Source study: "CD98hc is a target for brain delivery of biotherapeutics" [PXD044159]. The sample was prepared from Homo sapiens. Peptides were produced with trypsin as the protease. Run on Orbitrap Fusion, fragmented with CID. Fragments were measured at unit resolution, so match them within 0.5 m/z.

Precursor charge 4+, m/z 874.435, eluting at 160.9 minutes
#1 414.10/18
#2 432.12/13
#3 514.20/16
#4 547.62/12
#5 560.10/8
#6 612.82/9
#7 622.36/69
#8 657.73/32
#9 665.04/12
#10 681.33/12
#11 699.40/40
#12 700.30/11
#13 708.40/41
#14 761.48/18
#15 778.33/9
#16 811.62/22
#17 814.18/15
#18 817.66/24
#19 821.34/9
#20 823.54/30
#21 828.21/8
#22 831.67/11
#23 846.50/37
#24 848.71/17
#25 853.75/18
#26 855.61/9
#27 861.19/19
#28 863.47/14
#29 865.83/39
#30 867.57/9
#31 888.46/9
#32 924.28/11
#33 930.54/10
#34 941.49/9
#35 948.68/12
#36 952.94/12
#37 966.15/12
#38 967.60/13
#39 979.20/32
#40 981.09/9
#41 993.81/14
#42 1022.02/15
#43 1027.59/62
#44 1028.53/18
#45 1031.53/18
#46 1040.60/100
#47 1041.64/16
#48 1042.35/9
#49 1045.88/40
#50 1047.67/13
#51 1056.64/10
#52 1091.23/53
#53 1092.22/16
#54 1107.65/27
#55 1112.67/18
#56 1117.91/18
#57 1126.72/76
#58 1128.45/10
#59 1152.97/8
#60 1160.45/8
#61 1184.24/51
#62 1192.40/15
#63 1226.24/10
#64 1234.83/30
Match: [TMT6plex]-TPIGTPAMNMATPTPGHIMSMTPEQLQAWR (90%)
Mods: a TMT 6/10/11-plex tag on the N-terminus; Cleavages seen: 12 of 29; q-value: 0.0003; Protein match: Splicing factor 3B subunit 1 (SF3B1, O75533); Protein positions: 358-387; Taxon: Homo sapiens; Order taken from the database: T1-T5, P6-A7, M8-N9, P13-T14, P15-H17, I18-M21, E24-Q27, A28-R30
Matched peaks: y3 = 432.12 | b5 = 699.40 | b5 iso1 = 700.30 | b7 = 867.57 | y7 = 930.54 | y16^2 = 941.49 | b17^2 = 952.94 | y8 = 1027.59 | y8 iso1 = 1028.53 | y18^2 = 1040.60 | y19^2 = 1091.23 | b9 = 1112.67 | y20^2 = 1126.72 | y9 = 1128.45 | b21^2 = 1184.24 | y21^2 = 1192.40 | b22^2 = 1234.83